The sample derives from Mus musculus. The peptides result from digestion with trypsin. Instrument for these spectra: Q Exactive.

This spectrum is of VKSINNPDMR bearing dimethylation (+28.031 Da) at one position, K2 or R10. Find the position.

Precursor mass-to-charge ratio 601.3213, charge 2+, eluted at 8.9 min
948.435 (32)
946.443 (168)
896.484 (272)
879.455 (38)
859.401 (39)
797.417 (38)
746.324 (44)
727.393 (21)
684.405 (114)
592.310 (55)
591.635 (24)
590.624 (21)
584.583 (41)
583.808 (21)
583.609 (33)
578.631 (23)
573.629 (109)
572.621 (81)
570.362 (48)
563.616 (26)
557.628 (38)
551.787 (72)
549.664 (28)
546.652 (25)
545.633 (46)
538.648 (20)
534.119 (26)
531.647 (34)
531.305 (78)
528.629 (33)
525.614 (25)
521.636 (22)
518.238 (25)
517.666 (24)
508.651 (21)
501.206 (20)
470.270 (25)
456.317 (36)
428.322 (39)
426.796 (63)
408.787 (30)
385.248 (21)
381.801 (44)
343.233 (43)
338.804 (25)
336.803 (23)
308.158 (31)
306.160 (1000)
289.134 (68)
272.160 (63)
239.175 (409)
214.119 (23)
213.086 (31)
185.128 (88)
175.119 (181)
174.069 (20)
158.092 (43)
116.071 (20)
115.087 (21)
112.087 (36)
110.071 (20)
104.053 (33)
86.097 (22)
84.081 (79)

Placement on K2 fits y1 at 175.119, y2 at 306.160 and b8 at 896.484; placement on R10 does not. Result: site K2, VK(me2)SINNPDMR.

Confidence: good, 90%
Annotated peaks: 306.160 [y2] | 239.175 [b2-NH3] | 896.484 [b8] | 175.119 [y1] | 946.443 [y8] | 684.405 [b6] | 551.787 [y9^2+] | 289.134 [y2-NH3] | 592.310 [prec-H2O^2+] | 570.362 [b5] | 746.324 [y6] | 158.092 [y1-NH3] | 343.233 [b3] | 859.401 [y7] | 428.322 [a4] | 879.455 [b8-NH3] | 112.087 [immonium R-NH3] | 456.317 [b4] | 104.053 [immonium M] | 213.086 [int. PD] | 518.238 [y4] | 86.097 [immonium L/I]